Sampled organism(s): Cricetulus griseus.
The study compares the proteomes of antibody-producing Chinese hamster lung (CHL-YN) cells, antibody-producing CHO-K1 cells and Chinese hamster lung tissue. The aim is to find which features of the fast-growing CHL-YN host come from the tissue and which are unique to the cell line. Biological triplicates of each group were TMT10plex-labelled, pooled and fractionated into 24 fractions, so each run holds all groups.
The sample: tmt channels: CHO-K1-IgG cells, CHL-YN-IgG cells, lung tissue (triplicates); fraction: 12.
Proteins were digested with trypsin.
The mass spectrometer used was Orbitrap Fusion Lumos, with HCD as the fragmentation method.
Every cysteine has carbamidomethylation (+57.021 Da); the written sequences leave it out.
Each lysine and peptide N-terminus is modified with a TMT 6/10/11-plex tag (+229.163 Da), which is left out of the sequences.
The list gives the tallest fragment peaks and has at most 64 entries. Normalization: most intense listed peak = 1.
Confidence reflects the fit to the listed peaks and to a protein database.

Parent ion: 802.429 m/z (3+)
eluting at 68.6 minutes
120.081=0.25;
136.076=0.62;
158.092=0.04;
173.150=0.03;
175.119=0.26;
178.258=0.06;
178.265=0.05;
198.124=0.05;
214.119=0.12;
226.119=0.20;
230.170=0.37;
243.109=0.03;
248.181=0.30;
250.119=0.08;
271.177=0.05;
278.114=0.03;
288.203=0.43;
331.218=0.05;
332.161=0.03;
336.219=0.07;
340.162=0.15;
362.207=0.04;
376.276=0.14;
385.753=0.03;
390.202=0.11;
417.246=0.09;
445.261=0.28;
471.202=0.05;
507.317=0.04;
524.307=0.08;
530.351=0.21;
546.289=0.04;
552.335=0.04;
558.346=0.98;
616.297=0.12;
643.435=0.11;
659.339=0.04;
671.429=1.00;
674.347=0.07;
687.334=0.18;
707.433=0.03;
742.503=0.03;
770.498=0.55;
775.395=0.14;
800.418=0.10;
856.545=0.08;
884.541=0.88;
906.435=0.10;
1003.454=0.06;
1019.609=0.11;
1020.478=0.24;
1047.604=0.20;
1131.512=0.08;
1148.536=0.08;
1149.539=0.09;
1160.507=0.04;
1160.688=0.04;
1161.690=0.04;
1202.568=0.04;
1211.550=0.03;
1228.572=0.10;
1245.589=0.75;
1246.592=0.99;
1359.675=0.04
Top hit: TNLIVNYLPQNMTQEELR, 0.99
Mods: only the fixed ones
Formula: C102[13C]4H174N27[15N]O33S
Calculated mass: 2404.2623 Da
Share of listed intensity explained: 84%
Neutral mass: 2404.265 Da
Residues the ladder does not order: none
Assignments: 671.429 (b4); 1246.592 (y10 M+1); 558.346 (b3); 884.541 (b6); 1245.589 (y10); 136.076 (imm(Y)); 770.498 (b5); 288.203 (y2); 230.170 (tag ion); 445.261 (b2); 175.119 (y1); 1020.478 (y8); 530.351 (a3); 1047.604 (b7); 226.119 (internal-PQ); 340.162 (internal-PQN); 775.395 (y6); 214.119 (internal-VN); 643.435 (a4); 1019.609 (a7); 906.435 (y7); 1228.572 (y10-17); 1149.539 (y9 M+1); 417.246 (y3); 856.545 (a6); 250.119 (internal-NY-28); 1131.512 (y9-17); 1148.536 (y9); 674.347 (y5); 1003.454 (y8-17); 198.124 (internal-PQ-28); 471.202 (internal-PQNM); 271.177 (y2-17); 331.218 (b1); 1161.690 (b8 M+1); 158.092 (y1-17); 546.289 (y4); 1160.688 (b8); 742.503 (a5); 278.114 (internal-NY); 243.109 (internal-QN)